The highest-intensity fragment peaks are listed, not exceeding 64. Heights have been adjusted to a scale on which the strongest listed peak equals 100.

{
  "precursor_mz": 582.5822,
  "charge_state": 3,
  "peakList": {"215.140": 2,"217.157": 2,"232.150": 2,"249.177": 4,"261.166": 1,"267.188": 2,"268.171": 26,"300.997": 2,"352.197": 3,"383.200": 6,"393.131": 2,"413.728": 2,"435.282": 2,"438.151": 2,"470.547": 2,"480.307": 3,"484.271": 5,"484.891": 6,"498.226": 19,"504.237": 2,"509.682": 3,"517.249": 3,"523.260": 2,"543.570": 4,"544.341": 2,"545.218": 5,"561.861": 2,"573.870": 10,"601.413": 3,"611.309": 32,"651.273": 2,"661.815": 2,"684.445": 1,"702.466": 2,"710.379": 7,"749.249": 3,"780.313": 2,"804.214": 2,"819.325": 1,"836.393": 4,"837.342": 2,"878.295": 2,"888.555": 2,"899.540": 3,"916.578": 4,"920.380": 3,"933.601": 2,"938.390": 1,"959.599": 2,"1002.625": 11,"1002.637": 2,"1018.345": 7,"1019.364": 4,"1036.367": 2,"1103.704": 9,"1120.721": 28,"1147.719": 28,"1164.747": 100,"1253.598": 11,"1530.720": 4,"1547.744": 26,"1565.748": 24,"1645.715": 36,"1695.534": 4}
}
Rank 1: TLHS(ph)DDEGTVLDDSR(+6) - 0.99
Modifications: phosphorylation on S4 and a heavy SILAC label on R15; Chemical formula: C60[13C]6H107N20O33P; Theoretical neutral mass: 1744.7248 Da; Intensity explained: 24%; Bond coverage: 9 of 14; From protein: AH receptor-interacting protein (AIP, O00170); Taxon: Homo sapiens; Measured neutral mass: 1744.725 Da; Stretches of unproven order: T1-L2, S4-D6, G8-T9, S14-R15
Ion assignments: 268.171 [y2] | 383.200 [y3] | 498.226 [y4] | 611.309 [y5] | 710.379 [y6] | 215.140 [b2] | 352.197 [b3] | 749.249 [b6] | 878.295 [b7] | 1036.367 [b9] | 651.273 [b6-H3PO4] | 780.313 [b7-H3PO4] | 837.342 [b8-H3PO4] | 938.390 [b9-H3PO4] | 1018.345 [b9-H2O] | 509.682 [b9-H2O 2+]

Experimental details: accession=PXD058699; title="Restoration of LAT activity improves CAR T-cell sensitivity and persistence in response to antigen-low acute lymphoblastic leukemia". The analysed material came from Homo sapiens. The protease used was trypsin. The instrument was Q Exactive HF-X. These are deconvoluted peaks, so an ion of higher charge, the precursor included, can appear at its 1+ m/z.